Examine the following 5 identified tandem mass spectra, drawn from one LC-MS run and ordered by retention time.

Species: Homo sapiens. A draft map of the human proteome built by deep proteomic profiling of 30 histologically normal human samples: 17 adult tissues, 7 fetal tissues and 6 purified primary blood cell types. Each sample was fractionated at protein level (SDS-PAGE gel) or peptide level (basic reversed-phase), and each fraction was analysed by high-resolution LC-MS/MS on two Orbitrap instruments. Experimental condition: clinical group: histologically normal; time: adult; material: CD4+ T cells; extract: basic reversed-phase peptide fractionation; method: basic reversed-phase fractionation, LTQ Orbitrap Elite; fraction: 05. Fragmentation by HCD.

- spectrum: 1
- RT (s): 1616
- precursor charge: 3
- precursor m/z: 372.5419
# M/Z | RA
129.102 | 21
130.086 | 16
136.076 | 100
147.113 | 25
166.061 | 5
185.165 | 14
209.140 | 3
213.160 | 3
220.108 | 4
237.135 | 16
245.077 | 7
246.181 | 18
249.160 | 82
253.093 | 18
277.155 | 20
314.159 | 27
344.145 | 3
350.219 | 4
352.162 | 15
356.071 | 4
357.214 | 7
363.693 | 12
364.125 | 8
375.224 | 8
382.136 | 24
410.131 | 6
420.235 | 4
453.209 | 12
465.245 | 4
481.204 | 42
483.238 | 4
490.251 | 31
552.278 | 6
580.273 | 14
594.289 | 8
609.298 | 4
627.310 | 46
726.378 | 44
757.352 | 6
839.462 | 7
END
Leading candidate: IYIVHDEVK
Conf.: high
Peak labels: 147.11 (y1); 246.18 (y2); 375.22 (y3); 490.25 (y4); 627.31 (y5); 314.16 (y5²⁺); 726.38 (y6); 363.69 (y6²⁺); 839.46 (y7); 420.24 (y7²⁺); 277.16 (b2); 129.10 (y1-H2O); 130.09 (y1-NH3); 357.21 (y3-H2O); 609.30 (y5-H2O); 249.16 (a2); 185.17 (int IV-CO); 209.14 (int VH-CO); 213.16 (int IV); 237.14 (int VH); 245.08 (int DE); 253.09 (int HD); 344.15 (int DEV); 350.22 (int IVH); 352.16 (int VHD); 364.13 (int HDE-H2O); 382.14 (int HDE); 465.25 (int IVHD); 481.20 (int VHDE); 136.08 (imm(Y))

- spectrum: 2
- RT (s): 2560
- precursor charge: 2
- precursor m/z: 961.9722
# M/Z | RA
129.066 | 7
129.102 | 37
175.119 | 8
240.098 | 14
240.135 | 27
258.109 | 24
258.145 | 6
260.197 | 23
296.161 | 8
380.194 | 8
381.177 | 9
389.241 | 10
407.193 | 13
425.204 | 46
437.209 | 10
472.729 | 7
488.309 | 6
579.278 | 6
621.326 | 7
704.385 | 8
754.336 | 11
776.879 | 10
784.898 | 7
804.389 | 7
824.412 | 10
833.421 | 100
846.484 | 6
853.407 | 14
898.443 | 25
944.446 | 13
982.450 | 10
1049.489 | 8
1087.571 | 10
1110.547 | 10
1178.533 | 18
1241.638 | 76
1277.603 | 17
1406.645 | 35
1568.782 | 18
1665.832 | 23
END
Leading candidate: EQPPTEPGPQSASEVEKI
Conf.: fairly high
Peak labels: 260.20 (y2); 389.24 (y3); 488.31 (y4); 704.39 (y6); 1087.57 (y10); 1241.64 (y12); 621.33 (y12²⁺); 1568.78 (y15); 784.90 (y15²⁺); 1665.83 (y16); 833.42 (y16²⁺); 258.11 (b2); 824.41 (y16-H2O²⁺); 240.10 (b2-H2O); 240.14 (int EK-H2O); 258.15 (int EK); 296.16 (int PPT); 380.19 (int PGPQ); 381.18 (int EPGP); 425.20 (int PPTE); 579.28 (int PPTEPG)

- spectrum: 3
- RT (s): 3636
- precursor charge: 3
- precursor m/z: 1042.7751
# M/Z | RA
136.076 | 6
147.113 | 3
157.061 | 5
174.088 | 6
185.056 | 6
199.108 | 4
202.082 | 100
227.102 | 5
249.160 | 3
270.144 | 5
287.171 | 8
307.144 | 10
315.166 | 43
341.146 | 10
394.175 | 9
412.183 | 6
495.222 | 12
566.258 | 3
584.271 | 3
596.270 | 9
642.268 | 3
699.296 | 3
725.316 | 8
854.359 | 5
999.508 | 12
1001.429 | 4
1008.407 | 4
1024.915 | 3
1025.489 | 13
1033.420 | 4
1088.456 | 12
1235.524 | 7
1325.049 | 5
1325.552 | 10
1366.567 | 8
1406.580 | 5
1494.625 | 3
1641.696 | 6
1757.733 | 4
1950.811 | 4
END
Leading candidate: SNIYPENATAN(deam)GHDFQMFSFEETTSC(cam)K
Conf.: high
Peak labels: 147.11 (y1); 307.14 (y2); 394.18 (y3); 495.22 (y4); 596.27 (y5); 725.32 (y6); 854.36 (y7); 1001.43 (y8); 1088.46 (y9); 1235.52 (y10); 1366.57 (y11); 1494.63 (y12); 1641.70 (y13); 1950.81 (y16); 1033.42 (y17²⁺); 1325.05 (y23²⁺); 1406.58 (y24²⁺); 202.08 (b2); 315.17 (b3); 1024.92 (y17-NH3²⁺); 185.06 (b2-NH3); 174.09 (a2); 287.17 (a3); 199.11 (int PE-CO); 227.10 (int PE); 341.15 (int PEN); 412.18 (int PENA); 584.27 (int PENATA); 136.08 (imm(Y)); 1325.55 (y23²⁺ M+1)

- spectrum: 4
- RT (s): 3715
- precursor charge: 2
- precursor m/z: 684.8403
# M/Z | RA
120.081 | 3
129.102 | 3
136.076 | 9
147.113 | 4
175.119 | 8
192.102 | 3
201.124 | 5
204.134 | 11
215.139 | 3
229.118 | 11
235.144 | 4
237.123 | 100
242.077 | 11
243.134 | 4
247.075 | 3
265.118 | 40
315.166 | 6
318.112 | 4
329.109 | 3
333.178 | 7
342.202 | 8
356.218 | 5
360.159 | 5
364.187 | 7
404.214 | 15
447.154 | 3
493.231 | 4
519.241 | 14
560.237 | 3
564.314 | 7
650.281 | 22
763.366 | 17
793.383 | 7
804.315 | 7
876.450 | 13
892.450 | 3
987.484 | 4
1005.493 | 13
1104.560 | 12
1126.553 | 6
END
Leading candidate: TYVELLMDAEGK
Conf.: high
Peak labels: 147.11 (y1); 204.13 (y2); 333.18 (y3); 404.21 (y4); 519.24 (y5); 650.28 (y6); 763.37 (y7); 876.45 (y8); 1005.49 (y9); 1104.56 (y10); 265.12 (b2); 364.19 (b3); 493.23 (b4); 129.10 (y1-H2O); 315.17 (y3-H2O); 987.48 (y9-H2O); 237.12 (a2); 201.12 (int VE-CO); 215.14 (int EL-CO); 229.12 (int VE); 243.13 (int EL); 247.08 (int MD); 318.11 (int MDA); 342.20 (int VEL); 356.22 (int ELL); 360.16 (int LMD); 447.15 (int MDAE); 136.08 (imm(Y))

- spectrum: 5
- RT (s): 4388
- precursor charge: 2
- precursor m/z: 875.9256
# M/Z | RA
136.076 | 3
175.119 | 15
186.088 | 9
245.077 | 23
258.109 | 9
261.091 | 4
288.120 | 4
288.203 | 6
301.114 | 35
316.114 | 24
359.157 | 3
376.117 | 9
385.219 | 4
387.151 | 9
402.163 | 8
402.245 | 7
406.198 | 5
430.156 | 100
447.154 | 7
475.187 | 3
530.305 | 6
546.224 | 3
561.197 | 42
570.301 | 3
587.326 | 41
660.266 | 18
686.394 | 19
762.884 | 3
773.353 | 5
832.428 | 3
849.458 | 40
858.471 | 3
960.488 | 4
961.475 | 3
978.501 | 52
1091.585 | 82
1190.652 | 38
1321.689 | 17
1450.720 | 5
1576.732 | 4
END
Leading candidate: (carb)-AADEMVIEYVGQNIR
Conf.: high
Peak labels: 175.12 (y1); 288.20 (y2); 402.25 (y3); 530.31 (y4); 587.33 (y5); 686.39 (y6); 849.46 (y7); 978.50 (y8); 1091.59 (y9); 1190.65 (y10); 1321.69 (y11); 186.09 (b2); 301.11 (b3); 430.16 (b4); 561.20 (b5); 660.27 (b6); 773.35 (b7); 1576.73 (b14); 385.22 (y3-NH3); 570.30 (y5-NH3); 832.43 (y7-NH3); 960.49 (y8-H2O); 961.48 (y8-NH3); 402.16 (a4); 245.08 (int DE); 261.09 (int EM); 316.11 (int ADE); 376.12 (int DEM); 406.20 (int IEY); 447.15 (int ADEM); 475.19 (int DEMV); 136.08 (imm(Y))